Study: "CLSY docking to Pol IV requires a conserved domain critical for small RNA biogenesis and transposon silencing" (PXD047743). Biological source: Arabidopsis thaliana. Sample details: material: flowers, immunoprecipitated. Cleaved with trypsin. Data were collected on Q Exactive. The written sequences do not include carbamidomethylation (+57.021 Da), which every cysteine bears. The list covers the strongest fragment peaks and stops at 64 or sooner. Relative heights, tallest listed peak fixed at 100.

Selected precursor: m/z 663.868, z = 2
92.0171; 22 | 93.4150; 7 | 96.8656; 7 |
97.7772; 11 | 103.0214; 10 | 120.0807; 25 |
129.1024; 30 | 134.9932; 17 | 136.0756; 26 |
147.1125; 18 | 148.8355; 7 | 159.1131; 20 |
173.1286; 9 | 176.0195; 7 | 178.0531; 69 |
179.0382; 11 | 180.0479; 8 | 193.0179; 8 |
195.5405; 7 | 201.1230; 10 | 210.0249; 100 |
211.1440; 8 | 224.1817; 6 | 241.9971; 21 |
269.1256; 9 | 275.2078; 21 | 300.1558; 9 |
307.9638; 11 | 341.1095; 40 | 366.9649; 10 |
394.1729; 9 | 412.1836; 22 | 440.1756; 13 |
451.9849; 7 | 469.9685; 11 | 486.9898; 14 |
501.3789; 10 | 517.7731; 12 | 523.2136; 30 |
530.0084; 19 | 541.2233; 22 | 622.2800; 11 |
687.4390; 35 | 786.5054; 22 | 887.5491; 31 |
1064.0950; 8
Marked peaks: y1 (147.11), y2 (275.21), y4 (501.38), y6 (687.44), y7 (786.51), y8 (887.55), b4 (341.11), b5 (440.18), b6 (541.22), y1-H2O (129.10), b6-H2O (523.21), b7-H2O (622.28), a5 (412.18), internal GEL (300.16)
Matches: {"(-17.03)-QGGDVTVGELLKK": "99%"}
Elemental formula: C58H99N15O20
Theoretical neutral mass: 1325.7191 Da
Explained intensity: 38%
Backbone bonds with an ion: 7 of 12
Measured neutral mass: 1325.721 Da
Order not fixed by the main ion series: Q1-D4, G8-E9